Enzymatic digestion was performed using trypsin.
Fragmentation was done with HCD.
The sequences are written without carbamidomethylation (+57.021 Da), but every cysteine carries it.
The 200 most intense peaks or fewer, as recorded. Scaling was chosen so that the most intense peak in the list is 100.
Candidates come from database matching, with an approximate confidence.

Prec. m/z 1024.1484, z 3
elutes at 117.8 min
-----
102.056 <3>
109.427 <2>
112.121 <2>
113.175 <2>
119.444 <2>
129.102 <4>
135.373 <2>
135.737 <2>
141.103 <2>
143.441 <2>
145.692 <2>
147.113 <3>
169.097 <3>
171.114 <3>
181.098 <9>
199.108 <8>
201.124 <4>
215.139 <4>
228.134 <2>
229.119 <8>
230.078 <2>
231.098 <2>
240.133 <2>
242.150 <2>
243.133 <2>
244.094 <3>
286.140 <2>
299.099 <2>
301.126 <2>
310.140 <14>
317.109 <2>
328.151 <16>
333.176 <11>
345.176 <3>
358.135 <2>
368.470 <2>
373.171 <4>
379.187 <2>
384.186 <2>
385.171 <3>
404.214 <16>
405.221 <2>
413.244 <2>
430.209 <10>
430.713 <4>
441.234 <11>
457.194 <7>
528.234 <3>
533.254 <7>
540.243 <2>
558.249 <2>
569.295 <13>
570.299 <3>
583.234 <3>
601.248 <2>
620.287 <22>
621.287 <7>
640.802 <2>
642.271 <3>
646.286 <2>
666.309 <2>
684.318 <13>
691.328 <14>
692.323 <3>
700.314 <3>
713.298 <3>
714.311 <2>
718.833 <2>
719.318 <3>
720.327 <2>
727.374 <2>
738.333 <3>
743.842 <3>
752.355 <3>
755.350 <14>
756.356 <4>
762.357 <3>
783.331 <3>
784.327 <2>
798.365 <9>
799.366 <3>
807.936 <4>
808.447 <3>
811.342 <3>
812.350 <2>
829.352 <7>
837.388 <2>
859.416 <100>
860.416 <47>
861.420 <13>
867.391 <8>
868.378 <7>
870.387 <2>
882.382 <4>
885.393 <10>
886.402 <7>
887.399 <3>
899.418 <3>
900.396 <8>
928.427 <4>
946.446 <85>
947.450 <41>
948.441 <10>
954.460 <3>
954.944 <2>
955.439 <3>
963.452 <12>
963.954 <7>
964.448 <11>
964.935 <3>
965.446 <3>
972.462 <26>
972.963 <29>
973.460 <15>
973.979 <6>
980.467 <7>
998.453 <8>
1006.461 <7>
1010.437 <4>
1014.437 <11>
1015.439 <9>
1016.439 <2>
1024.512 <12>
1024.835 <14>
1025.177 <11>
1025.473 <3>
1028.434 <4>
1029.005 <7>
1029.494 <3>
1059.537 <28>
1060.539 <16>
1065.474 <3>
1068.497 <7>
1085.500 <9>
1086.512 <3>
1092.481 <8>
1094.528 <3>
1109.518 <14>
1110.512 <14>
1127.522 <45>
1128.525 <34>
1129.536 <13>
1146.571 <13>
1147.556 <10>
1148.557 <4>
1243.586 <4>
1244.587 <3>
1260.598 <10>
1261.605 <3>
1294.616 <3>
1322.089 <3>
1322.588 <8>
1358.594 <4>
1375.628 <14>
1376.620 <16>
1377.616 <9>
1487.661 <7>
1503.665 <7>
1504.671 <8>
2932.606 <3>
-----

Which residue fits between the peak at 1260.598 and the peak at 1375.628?
Measured gap 115.030 versus residue mass 115.027: a match to aspartate (D).

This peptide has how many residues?
30 residues long.

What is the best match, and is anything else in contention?
1. VEGSPTEEANLPTELQDNSLSPAASEAGEK [99%]

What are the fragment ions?
147.113 is y1, 333.176 is y3, 404.214 is y4, 533.254 is y5, 620.287 is y6, 691.328 is y7, 762.357 is y8, 859.416 is y9, 430.209 is y9 2+, 946.446 is y10, 1059.537 is y11, 1146.571 is y12, 1260.598 is y13, 1375.628 is y14, 1503.665 is y15, 752.355 is y15 2+, 972.462 is y19 2+, 1029.005 is y20 2+, 229.119 is b2, 286.140 is b3, 373.171 is b4, 700.314 is b7, 829.352 is b8, 900.396 is b9, 1014.437 is b10, 1127.522 is b11, 129.102 is y1-H2O, 928.427 is y10-H2O, 1243.586 is y13-NH3, 1358.594 is y14-NH3, 743.842 is y15-NH3 2+, 963.452 is y19-H2O 2+, 811.342 is b8-H2O, 882.382 is b9-H2O, 1109.518 is b11-H2O, 1110.512 is b11-NH3, 201.124 is a2, 345.176 is a4, 141.103 is int. PA-CO, 169.097 is int. PA, 171.114 is int. PT-CO, 181.098 is int. PT-H2O, 199.108 is int. PT, 215.139 is int. EL-CO, 228.134 is int. NL, 230.078 is int. DN, 231.098 is int. TE, 240.133 is int. PAA, 242.150 is int. LQ, 243.133 is int. EL, 244.094 is int. QD, 299.099 is int. DNS-H2O, 310.140 is int. PTE-H2O, 317.109 is int. DNS, 328.151 is int. PTE, 358.135 is int. QDN, 441.234 is int. LPTE, 457.194 is int. PTEE, 569.295 is int. PTELQ, 642.271 is int. PTEEAN, 684.318 is int. PTELQD, 102.056 is E immonium, 405.221 is y4 M+1, 430.713 is y9 2+ M+1, 570.299 is int. PTELQ M+1, 621.287 is y6 M+1, 812.350 is b8-H2O M+1, 860.416 is y9 M+1, 861.420 is y9 M+2, 947.450 is y10 M+1, 963.954 is y19-H2O 2+ M+1, 964.448 is y19-H2O 2+ M+2, 972.963 is y19 2+ M+1, 973.460 is y19 2+ M+2, 1015.439 is b10 M+1, 1016.439 is b10 M+2, 1060.539 is y11 M+1, 1128.525 is b11 M+1, 1129.536 is b11 M+2, 1244.587 is y13-NH3 M+1, 1261.605 is y13 M+1, 1376.620 is y14 M+1, 1377.616 is y14 M+2, 1504.671 is y15 M+1

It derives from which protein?
Lipopolysaccharide-responsive and beige-like anchor protein (LRBA, P50851), residues 1115 to 1144.

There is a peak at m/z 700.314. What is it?
It is b7 at m/z 700.314: the first 7 residues (VEGSPTE), charge 1+.

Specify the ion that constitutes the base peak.
Assignment for m/z 859.416: y9, i.e. the last 9 residues (PAASEAGEK), charge 1+.

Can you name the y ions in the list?
y1, y3, y4, y5, y6, y7, y8, y9, y10, y11, y12, y13, y14, y15, y19 and y20.